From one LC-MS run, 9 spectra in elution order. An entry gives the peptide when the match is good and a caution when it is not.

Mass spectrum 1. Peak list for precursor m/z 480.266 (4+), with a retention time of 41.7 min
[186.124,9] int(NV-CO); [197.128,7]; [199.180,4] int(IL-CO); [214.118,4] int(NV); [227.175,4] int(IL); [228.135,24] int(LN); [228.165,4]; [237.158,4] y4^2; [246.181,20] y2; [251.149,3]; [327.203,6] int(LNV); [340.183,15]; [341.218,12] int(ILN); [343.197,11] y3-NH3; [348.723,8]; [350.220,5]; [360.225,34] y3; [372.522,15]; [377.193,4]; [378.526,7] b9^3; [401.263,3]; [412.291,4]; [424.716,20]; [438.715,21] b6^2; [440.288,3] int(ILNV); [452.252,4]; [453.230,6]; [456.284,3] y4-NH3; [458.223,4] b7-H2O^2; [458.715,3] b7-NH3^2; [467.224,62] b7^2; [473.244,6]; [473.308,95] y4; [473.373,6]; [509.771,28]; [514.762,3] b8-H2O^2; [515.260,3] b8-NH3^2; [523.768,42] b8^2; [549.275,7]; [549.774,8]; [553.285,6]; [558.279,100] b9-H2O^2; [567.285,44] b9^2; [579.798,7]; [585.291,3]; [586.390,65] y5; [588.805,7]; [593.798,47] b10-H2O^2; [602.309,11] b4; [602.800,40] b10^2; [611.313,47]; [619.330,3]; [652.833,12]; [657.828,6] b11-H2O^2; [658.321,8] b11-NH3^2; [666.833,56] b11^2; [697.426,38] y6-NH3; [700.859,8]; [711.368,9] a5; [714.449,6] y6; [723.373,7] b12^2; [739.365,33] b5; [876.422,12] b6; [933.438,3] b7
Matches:
* LRNW[Dioxidation]HHGLSAQILNVK: medium, 80%

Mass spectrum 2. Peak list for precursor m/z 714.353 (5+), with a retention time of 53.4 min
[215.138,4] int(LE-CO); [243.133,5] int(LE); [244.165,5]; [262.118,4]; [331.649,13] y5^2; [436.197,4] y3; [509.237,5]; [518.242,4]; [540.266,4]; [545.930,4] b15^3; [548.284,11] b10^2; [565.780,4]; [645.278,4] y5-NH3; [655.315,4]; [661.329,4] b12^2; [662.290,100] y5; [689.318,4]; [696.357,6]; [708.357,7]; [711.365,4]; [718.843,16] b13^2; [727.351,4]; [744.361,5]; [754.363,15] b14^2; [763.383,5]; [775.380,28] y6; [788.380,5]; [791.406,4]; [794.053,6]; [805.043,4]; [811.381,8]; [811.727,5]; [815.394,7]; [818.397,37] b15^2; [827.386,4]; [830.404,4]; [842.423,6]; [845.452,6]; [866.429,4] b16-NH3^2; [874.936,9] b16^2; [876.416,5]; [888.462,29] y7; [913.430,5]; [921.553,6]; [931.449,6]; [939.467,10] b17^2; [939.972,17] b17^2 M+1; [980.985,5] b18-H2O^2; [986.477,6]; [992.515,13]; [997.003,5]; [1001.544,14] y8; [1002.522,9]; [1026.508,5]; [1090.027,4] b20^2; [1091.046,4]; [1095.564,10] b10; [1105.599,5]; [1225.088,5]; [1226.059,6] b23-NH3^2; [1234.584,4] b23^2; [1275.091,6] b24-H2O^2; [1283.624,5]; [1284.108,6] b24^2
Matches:
* KAMKDGVHDIPEDAQLETAEN[Deamidated]SSVIIIPEC[Carbamidomethyl]TR: medium, 80%
* KAMKDGVHDIPEDAQLETAENSSVIIIPEC[Carbamidomethyl]TR selected as M+1: very low, 10%

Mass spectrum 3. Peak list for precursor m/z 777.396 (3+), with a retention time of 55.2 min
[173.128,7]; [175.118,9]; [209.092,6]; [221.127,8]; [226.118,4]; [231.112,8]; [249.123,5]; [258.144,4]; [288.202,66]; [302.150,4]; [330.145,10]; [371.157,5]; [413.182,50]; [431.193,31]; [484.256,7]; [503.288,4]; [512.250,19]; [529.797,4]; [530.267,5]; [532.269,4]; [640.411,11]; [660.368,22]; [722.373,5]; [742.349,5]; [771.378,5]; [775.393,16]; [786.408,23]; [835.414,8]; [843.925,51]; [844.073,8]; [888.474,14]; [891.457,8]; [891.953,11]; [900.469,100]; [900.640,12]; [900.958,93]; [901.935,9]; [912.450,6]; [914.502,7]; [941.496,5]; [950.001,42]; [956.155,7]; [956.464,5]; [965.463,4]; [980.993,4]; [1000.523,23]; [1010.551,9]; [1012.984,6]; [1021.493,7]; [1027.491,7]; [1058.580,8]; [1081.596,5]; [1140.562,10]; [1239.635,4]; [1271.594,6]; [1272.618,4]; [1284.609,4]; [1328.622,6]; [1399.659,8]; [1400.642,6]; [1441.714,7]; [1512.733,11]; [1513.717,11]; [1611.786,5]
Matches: unidentified

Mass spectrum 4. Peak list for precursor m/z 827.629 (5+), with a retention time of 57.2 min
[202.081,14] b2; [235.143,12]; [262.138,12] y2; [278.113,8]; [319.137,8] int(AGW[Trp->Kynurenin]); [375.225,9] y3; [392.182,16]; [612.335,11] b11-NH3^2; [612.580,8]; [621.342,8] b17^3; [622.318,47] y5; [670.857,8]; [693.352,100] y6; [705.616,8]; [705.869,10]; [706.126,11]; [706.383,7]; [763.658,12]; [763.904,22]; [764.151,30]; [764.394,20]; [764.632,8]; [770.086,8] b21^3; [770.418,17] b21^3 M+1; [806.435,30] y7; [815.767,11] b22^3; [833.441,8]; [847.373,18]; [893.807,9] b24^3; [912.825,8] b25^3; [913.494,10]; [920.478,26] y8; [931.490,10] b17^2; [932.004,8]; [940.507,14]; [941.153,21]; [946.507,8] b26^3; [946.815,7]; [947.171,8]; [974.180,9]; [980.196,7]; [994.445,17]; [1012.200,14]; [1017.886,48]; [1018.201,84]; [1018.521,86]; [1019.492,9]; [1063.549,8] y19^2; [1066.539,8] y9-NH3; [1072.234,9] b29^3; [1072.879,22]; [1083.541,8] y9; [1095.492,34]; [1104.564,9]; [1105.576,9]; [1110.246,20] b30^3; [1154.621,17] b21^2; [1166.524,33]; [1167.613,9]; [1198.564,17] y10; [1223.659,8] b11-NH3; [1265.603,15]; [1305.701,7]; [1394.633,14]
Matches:
* SNNFQKPKPAKGKVEAHFSLVHYAGTVDYNIAGW[Trp->Kynurenin]LDK: low, 40%

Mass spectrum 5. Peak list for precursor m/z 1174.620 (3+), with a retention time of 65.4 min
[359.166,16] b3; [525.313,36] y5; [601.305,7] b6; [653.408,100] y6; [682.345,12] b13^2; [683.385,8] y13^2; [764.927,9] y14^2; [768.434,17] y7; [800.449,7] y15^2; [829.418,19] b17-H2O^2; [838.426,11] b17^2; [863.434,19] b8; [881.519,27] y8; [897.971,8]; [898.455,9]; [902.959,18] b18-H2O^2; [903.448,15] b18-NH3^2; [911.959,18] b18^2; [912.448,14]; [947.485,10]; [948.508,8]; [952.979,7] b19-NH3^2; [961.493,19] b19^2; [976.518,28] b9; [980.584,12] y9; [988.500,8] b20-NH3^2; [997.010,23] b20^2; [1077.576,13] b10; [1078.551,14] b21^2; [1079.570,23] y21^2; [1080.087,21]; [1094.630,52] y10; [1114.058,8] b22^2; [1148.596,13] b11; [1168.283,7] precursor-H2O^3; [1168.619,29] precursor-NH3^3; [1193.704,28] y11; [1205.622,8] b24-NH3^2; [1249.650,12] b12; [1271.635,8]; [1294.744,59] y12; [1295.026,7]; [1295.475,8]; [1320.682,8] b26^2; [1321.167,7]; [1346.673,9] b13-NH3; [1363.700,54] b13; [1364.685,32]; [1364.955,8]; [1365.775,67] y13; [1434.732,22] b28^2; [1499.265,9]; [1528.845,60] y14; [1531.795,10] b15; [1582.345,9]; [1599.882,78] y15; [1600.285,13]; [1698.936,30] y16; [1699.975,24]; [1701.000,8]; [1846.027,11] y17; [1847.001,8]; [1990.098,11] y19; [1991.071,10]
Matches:
* RSDGGKYVITATNPAGSFVAYATVNVLDKPGPVR selected as M+1: high, 99%

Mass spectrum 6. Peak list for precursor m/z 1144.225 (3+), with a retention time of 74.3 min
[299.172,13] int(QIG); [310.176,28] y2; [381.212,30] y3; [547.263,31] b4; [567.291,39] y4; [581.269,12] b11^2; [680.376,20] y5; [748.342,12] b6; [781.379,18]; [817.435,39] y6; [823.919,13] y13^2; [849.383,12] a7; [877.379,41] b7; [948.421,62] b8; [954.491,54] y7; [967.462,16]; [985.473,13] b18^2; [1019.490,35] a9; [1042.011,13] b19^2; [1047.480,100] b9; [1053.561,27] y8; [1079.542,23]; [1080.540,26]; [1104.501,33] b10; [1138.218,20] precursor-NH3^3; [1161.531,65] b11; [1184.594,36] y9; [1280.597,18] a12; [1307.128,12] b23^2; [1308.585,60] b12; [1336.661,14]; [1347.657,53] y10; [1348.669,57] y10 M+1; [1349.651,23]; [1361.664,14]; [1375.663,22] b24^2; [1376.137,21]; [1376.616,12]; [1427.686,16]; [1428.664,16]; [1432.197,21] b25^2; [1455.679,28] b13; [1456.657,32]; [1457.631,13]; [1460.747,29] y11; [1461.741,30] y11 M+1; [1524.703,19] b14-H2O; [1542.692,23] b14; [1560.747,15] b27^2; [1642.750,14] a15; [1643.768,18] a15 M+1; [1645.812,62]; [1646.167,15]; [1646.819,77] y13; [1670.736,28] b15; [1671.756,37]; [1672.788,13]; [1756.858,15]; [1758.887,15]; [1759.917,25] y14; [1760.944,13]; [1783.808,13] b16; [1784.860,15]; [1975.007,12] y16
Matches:
* FRQDSNEAVGGFFSQIGQ[Deamidated]LYMVHHLWAYK selected as M+1: low, 45%
* FRQDSNEAVGGFFSQIGQLYMVHHLWAYK selected as M+2: very low, 30%
* FRQDSNEAVGGFFSQ[Deamidated]IGQLYMVHHLWAYK selected as M+1: very low, 10%

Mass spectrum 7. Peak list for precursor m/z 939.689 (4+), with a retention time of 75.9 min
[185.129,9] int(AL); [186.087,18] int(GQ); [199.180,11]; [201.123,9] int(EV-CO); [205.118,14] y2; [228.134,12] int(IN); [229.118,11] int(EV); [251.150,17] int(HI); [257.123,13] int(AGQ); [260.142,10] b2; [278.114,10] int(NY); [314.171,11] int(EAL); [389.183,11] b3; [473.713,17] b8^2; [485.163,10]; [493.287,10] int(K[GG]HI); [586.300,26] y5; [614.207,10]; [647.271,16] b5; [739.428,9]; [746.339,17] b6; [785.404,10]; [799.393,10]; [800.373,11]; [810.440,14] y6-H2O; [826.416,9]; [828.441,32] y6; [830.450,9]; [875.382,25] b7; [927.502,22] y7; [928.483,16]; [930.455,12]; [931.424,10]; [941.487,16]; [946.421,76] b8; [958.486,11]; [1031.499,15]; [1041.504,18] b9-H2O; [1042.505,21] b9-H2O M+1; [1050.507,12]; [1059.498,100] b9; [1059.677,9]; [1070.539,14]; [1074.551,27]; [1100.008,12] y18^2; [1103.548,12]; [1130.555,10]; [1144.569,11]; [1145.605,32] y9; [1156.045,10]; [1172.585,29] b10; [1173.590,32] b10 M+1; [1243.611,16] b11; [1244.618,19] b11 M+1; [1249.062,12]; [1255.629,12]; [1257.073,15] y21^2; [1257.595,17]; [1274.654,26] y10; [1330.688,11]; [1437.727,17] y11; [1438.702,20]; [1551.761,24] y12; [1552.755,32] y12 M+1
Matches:
* MKEEEVEALLAGQEDSN[Deamidated]GC[Carbamidomethyl]INYEAFVK[GG]HIMSV: low, 45%
* MKEEEVEALLAGQEDSNGC[Carbamidomethyl]INYEAFVK[GG]HIMSV selected as M+1: low, 40%

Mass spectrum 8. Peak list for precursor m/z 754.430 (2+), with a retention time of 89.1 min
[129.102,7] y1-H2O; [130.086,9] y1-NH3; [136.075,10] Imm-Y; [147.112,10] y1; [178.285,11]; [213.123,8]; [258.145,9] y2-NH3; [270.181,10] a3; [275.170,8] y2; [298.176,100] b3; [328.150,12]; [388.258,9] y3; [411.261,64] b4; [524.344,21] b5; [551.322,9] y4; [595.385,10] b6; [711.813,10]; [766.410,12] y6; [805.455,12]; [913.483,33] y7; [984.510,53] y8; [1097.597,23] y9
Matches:
* [Formyl]-GLVLIAFSQYLQK: fairly high, 90%

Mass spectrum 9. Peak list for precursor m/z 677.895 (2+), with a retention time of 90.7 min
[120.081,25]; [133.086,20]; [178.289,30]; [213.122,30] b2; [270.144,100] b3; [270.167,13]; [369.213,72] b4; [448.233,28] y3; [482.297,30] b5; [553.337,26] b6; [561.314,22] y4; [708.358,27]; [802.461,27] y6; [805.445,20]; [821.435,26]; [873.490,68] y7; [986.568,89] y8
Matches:
* [Formyl]-ALGVLAQLIWSR: fairly high, 90%

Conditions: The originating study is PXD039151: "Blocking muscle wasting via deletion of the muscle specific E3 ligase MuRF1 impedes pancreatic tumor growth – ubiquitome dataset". Taxon: Mus musculus. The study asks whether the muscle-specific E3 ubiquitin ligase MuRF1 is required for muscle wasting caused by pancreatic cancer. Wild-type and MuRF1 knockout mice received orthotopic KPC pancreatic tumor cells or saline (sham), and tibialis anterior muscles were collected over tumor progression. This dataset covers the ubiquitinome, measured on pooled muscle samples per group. Conditions of this sample: material: tibialis anterior muscle (pooled); extract: diGly (K-ε-GG) ubiquitin remnant peptide enrichment. Cleavage enzyme: trypsin. Fragmentation: HCD; instrument: Orbitrap Fusion Lumos.